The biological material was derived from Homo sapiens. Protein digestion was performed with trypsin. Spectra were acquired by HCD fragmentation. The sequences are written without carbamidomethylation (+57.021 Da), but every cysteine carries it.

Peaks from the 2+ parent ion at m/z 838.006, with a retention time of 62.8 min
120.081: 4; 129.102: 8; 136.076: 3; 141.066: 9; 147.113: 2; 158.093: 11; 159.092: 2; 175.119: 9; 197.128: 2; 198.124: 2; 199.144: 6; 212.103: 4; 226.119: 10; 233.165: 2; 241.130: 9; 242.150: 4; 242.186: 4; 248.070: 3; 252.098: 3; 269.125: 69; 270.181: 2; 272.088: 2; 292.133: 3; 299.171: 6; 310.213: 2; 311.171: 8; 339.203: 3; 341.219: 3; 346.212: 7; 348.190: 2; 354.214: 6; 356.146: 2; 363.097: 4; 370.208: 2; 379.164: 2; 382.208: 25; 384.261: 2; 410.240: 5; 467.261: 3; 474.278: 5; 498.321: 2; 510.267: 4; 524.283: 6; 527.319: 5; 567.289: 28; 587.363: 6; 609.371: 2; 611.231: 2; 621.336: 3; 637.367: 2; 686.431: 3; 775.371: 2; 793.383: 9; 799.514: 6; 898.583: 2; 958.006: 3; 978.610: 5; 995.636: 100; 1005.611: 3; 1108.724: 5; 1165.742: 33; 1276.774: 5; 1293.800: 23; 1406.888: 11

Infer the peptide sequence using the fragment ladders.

The precursor m/z of 838.006 at charge 2+ translates to a neutral mass of 1673.997 Da.

y series, reading in from the C-terminus, initial value water plus a proton (19.018):
y1 175.119: +156.101 = R
y? 474.278: +299.159 = a gap, perhaps L/I + W
y? 587.363: +113.085 = L/I
y? 686.431: +99.068 = V
y? 799.514: +113.083 = L/I
y? 898.583: +99.069 = V
y? 995.636: +97.053 = P
y? 1108.724: +113.088 = L/I
y? 1165.742: +57.018 = G
y? 1293.800: +128.058 = Q
y? 1406.888: +113.088 = L/I
From the end of the y ladder to the whole peptide (MH+): 268.12 = a gap, perhaps H + M

The b ions, taken from the N-terminus, build up from a proton (1.007):
b1 141.066: +140.059 = P with the terminal +43.01
b2 269.125: +128.059 = Q
b3 382.208: +113.083 = L/I
b4 510.267: +128.059 = Q
b5 567.289: +57.022 = G

That gives [Carbamyl]-PQLQGLPVLVL[gap 299.159]R; these steps do not settle the rest. L stands for leucine or isoleucine, which have the same mass.

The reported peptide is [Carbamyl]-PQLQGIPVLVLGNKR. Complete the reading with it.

- GNK: calculated 299.159, observed 299.159
Peptide mass: 1673.994 Da (calculated).

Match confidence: firm
Explained peaks:
  175.119 y1
  474.278 y4
  587.363 y5
  686.431 y6
  799.514 y7
  898.583 y8
  995.636 y9
  498.321 y9^2+
  1108.724 y10
  1165.742 y11
  1293.800 y12
  1406.888 y13
  141.066 b1
  269.125 b2
  382.208 b3
  510.267 b4
  567.289 b5
  158.093 y1-NH3
  978.610 y9-NH3
  1276.774 y12-NH3
  252.098 b2-NH3
  241.130 a2
  354.214 a3
  197.128 int(PV)
  242.150 int(QL)
  270.181 int(VLG)
  299.171 int(LQG)
  310.213 int(IPV)
  370.208 int(QLQ)